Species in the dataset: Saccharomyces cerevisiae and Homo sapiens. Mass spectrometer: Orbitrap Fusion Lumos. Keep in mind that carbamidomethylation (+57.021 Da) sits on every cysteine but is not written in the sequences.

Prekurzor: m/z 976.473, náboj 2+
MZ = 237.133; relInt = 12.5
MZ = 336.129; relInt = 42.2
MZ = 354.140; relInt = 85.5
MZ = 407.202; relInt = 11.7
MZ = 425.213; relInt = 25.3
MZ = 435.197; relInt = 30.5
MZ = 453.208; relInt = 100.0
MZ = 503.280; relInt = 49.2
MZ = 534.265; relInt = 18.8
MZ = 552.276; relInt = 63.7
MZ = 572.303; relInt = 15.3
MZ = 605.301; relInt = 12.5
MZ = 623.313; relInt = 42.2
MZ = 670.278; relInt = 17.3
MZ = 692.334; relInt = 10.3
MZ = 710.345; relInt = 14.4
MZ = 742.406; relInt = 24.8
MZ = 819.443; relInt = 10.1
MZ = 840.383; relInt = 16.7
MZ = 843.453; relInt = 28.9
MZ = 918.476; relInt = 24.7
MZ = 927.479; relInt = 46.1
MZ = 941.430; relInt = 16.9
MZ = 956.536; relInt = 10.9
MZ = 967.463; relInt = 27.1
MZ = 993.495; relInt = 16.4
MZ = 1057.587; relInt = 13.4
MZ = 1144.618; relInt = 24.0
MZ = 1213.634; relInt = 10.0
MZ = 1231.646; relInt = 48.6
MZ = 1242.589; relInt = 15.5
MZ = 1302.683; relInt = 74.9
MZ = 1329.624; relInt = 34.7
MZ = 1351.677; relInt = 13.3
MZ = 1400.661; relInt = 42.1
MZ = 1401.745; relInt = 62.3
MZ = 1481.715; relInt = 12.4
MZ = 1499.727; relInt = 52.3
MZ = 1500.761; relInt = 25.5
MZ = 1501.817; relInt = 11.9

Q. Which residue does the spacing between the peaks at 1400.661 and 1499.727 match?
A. A gap of 99.066 fits valine (V), residue mass 99.068.

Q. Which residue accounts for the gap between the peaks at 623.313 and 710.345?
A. The spacing comes out at 87.032. That corresponds to serine (S), residue mass 87.032.

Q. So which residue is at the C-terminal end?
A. That is lysine (K).

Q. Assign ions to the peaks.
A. 503.280 is y5, 670.278 is y6, 840.383 is y8, 941.430 is y9, 1242.589 is y12, 1329.624 is y13, 1400.661 is y14, 1499.727 is y15, 354.140 is b3, 453.208 is b4, 552.276 is b5, 623.313 is b6, 710.345 is b7, 572.303 is y6-H3PO4, 742.406 is y8-H3PO4, 843.453 is y9-H3PO4, 956.536 is y10-H3PO4, 1057.587 is y11-H3PO4, 1144.618 is y12-H3PO4, 1231.646 is y13-H3PO4, 1302.683 is y14-H3PO4, 1401.745 is y15-H3PO4, 1481.715 is y15-H2O, 819.443 is y17-H3PO4²⁺, 336.129 is b3-H2O, 435.197 is b4-H2O, 534.265 is b5-H2O, 605.301 is b6-H2O, 692.334 is b7-H2O, 993.495 is b10-H2O, 1351.677 is b14-H3PO4, 425.213 is a4, 927.479 is parent-H3PO4²⁺, 967.463 is parent-H2O²⁺, 237.133 is internal-HV

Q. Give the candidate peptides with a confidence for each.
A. {"ESHVVASSTLTGIS(+79.97)PTSAK": "almost certain, 98%"}

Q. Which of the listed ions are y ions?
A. y5, y6, y8, y9, y12, y13, y14 and y15.